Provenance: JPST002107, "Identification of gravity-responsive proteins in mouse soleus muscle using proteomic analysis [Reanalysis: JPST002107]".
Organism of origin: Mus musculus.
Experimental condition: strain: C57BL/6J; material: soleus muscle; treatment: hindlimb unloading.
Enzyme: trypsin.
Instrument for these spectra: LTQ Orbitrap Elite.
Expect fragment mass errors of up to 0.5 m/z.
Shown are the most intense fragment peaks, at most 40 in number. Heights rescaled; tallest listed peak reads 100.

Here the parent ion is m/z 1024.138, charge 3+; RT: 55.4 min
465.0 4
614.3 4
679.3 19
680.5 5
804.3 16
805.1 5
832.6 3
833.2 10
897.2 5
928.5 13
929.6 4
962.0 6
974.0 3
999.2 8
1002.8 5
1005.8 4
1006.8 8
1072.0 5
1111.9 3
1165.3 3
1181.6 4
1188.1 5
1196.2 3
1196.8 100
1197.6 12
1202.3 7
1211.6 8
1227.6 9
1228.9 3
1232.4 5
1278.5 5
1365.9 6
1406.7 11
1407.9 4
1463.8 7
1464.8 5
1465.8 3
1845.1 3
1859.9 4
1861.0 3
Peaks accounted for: 679.3 -> b8, 680.5 -> b8 M+1, 804.3 -> y17++, 833.2 -> y18++, 897.2 -> y19++, 928.5 -> y10, 929.6 -> y10 M+1, 999.2 -> y21++, 1072.0 -> b23++, 1196.8 -> y25++, 1227.6 -> y13, 1278.5 -> b14, 1365.9 -> y29++, 1406.7 -> b15, 1407.9 -> b15 M+1, 1463.8 -> b16, 1464.8 -> b16 M+1
Plausible peptides: {"GLP(ox)GPP(ox)GAP(ox)GPQGFQGPPGEP(ox)GEP(ox)GGSGPMGPR": "less likely, 25%", "GLPGP(ox)P(ox)GAP(ox)GPQGFQGPP(ox)GEPGEP(ox)GGSGPMGPR": "less likely, 10%", "none of these": "more likely than not, 65%"}
The fragments leave the site open.